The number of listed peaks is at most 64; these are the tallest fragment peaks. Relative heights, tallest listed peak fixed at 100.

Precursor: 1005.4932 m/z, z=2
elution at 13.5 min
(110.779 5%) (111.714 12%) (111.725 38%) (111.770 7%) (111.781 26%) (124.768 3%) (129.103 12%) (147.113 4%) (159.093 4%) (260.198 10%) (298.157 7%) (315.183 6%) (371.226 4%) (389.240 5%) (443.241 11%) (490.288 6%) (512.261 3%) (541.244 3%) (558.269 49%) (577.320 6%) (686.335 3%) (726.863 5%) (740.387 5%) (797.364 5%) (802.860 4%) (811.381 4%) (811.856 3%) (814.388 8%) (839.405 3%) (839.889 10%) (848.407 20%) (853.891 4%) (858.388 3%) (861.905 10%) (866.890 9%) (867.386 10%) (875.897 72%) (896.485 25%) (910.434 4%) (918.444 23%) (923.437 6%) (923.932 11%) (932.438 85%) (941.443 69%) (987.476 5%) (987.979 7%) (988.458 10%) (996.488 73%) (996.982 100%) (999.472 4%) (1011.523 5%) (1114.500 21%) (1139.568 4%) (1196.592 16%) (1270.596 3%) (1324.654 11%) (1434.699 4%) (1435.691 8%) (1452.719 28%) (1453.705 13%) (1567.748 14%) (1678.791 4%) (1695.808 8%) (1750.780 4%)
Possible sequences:
1. KWQDQQGQDRYSTEIK (prob. 99%)
Chemical formula: C86H132N26O30; Intensity explained: 82%; Cleavages seen: 15 of 15; Protein match: Single-stranded DNA-binding protein (ssb, Q729X5); Residues: 83-98; Protein's organism: Nitratidesulfovibrio vulgaris; Measured neutral mass: 2008.972 Da
Labelled peaks: {"147.113": "y1 +K", "260.198": "y2 +I", "389.240": "y3 +E", "490.288": "y4 +T", "577.320": "y5 +S", "740.387": "y6 +Y", "896.485": "y7 +R", "1011.523": "y8 +D", "1139.568": "y9 +Q", "1196.592": "y10 +G", "1324.654": "y11 +Q", "1452.719": "y12 +Q", "726.863": "y12^2", "1567.748": "y13 +D", "1695.808": "y14 +Q", "848.407": "y14^2", "941.443": "y15^2 +W", "315.183": "b2 +KW", "443.241": "b3 +Q", "558.269": "b4 +D", "686.335": "b5 +Q", "814.388": "b6 +Q", "999.472": "b8 +GQ", "1114.500": "b9 +D", "1270.596": "b10 +R", "811.381": "b13^2 +YST", "1750.780": "b14 +E", "875.897": "b14^2", "932.438": "b15^2 +I", "129.103": "y1-H2O", "371.226": "y3-H2O", "1434.699": "y12-H2O", "1435.691": "y12-NH3", "1678.791": "y14-NH3", "839.405": "y14-H2O^2", "839.889": "y14-NH3^2", "298.157": "b2-NH3", "541.244": "b4-NH3", "797.364": "b6-NH3", "802.860": "b13-NH3^2", "866.890": "b14-H2O^2", "867.386": "b14-NH3^2", "923.437": "b15-H2O^2", "923.932": "b15-NH3^2", "996.488": "precursor-H2O^2", "996.982": "precursor-NH3^2", "159.093": "W immonium"}

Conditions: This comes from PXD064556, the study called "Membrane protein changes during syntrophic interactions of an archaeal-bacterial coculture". The study's record names Nitratidesulfovibrio vulgaris str. Hildenborough and Methanococcus maripaludis S2. Experimental condition: material: whole cells; medium: CCMA medium, anaerobic, 37 °C; time: stationary phase. The proteins had been digested by trypsin. These are HCD spectra acquired on Orbitrap Exploris 480.